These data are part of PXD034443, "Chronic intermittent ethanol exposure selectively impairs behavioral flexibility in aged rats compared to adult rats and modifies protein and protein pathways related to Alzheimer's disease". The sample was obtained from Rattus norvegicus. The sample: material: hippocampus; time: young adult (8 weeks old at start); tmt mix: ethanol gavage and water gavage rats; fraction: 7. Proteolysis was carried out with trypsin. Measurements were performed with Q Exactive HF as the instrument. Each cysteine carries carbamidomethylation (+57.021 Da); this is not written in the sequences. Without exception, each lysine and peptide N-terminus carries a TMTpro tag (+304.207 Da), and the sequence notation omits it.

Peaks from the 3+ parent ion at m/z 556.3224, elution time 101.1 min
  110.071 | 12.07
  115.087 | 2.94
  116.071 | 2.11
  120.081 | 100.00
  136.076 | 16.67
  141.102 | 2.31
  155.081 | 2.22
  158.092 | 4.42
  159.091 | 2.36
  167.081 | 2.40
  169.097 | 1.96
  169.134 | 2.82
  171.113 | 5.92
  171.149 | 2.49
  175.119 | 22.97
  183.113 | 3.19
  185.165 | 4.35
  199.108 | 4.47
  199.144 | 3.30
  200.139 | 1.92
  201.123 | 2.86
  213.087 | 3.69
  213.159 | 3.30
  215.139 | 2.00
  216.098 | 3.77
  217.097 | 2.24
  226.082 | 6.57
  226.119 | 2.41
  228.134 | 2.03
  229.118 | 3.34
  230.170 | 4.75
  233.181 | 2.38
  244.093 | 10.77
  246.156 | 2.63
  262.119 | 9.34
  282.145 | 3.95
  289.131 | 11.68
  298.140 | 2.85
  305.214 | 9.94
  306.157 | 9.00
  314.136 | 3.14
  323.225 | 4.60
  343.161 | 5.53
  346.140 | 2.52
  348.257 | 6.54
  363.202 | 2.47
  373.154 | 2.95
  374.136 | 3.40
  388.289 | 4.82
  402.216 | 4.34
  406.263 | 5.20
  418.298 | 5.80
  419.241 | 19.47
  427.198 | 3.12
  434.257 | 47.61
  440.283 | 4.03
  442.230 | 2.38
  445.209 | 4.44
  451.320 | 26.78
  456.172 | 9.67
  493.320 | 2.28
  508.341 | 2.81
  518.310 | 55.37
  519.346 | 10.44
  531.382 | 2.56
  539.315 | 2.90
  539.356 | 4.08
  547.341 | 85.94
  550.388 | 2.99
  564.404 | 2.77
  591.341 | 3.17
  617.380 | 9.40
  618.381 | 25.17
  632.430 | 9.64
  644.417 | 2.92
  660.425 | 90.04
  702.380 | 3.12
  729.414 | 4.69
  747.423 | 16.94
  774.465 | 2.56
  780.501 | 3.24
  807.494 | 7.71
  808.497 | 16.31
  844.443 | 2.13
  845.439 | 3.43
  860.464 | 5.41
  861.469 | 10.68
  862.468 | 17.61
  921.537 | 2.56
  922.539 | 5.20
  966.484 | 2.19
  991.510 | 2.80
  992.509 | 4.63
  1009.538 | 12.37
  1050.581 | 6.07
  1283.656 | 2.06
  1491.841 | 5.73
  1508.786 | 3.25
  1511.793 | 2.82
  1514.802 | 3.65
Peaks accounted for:
imm. F: 120.081
y_1-NH3: 158.092
internal-VV-CO: 171.149
y_1: 175.119
internal-VI-CO: 185.165
internal-VV: 199.144
internal-EV-CO: 201.123
internal-VI: 213.159
internal-NE-CO: 216.098
internal-NE-H2O: 226.082
internal-EV: 229.118
internal-NE: 244.093
internal-FN: 262.119
y_2-NH3: 289.131
whole tag: 305.214
y_2: 306.157
internal-NEV: 343.161
y_3-NH3: 402.216
a_1: 406.263
y_3: 419.241
b_1: 434.257
internal-NEVV: 442.230
y_4: 518.310
a_2: 519.346
b_2: 547.341
y_5: 617.380
a_3: 632.430
b_3: 660.425
b_4: 807.494
y_7: 860.464
b_5: 921.537
b_6: 1050.581
Top hit: ELLFNEVVIMR (prob. 0.99)
Mass error: +0.3 ppm | Explained intensity: 62% | Bonds covered: 10 of 10